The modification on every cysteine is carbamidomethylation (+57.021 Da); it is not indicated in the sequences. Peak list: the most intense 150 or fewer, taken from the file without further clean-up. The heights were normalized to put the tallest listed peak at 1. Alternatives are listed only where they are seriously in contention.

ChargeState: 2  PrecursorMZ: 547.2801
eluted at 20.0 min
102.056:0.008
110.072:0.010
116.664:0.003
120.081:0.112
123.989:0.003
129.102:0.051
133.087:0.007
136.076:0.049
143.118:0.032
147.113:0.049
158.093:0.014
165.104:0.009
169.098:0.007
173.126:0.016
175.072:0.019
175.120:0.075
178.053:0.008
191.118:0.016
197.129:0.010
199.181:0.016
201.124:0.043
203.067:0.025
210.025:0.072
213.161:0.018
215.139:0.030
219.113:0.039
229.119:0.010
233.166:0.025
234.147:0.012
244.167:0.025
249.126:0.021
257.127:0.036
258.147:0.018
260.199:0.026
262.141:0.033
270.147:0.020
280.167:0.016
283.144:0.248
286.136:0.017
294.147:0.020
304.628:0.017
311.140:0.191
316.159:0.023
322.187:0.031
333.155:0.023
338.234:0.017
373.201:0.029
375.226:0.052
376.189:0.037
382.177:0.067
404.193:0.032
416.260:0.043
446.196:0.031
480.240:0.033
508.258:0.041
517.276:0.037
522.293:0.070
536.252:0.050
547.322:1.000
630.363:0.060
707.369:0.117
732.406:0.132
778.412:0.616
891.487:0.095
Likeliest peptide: DSIANAFLDK
Assignment confidence: 99%
Close rivals: none
Mods: none
Formula: C48H76N12O17
Calculated mass: 1092.5451 Da
Precursor mass error: +0.5 ppm
Matched intensity: 31%
Backbone bonds with an ion: 7 of 9
Protein match: Protein SEY1 homolog (BN1205_100080, A0A125YGV4)
Residues: 398-407
Taxon: Toxoplasma gondii
Measured neutral mass: 1092.546 Da
Ions assigned:
m/z 147.113: y(1) +K
m/z 262.141: y(2) +D
m/z 375.226: y(3) +L
m/z 522.293: y(4) +F
m/z 707.369: y(6) +NA
m/z 778.412: y(7) +A
m/z 203.067: b(2) +DS
m/z 129.102: y(1)-H2O
m/z 175.072: a(2)
m/z 257.127: int ANA
m/z 333.155: int NAF
m/z 376.189: int FLD
m/z 404.193: int ANAF
m/z 120.081: immonium F

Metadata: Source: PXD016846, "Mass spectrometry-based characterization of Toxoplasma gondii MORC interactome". Species listed for the study: Toxoplasma gondii RH and Toxoplasma gondii PRU. Conditions of this sample: genotype: HA-Flag-tagged MORC, ku80 knockout; material: parasite cell extract, affinity purified eluate gel band; treatment: anti-FLAG pull-down of MORC. Protein digestion was performed with trypsin.